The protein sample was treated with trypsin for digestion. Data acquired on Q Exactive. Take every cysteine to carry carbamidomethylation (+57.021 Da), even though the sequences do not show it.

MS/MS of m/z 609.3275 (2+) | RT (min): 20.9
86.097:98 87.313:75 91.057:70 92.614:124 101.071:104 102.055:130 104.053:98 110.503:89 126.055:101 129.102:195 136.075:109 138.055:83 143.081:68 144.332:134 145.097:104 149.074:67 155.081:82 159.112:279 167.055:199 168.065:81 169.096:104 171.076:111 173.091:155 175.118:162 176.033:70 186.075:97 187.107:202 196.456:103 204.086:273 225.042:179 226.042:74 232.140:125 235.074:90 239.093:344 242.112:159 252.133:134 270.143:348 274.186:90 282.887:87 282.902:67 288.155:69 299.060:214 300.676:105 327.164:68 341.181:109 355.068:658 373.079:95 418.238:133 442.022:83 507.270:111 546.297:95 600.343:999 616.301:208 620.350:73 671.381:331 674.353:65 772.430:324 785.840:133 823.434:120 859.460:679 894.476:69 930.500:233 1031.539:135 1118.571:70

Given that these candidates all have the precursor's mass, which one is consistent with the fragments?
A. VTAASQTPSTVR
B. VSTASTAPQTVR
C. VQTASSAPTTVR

B, that is, VSTASTAPQTVR.

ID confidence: near certain
Peaks accounted for:
101.071 → imm(Q)
145.097 → internal TA-CO
155.081 → internal TA-H2O
159.112 → a2
169.096 → b2-H2O
173.091 → internal TA
175.118 → y1
187.107 → b2
270.143 → b3-H2O
274.186 → y2
288.155 → b3
327.164 → internal PQT
341.181 → b4-H2O
507.270 → y10-H2O(2+)
600.343 → y5
671.381 → y6
772.430 → y7
859.460 → y8
930.500 → y9
1031.539 → y10
1118.571 → y11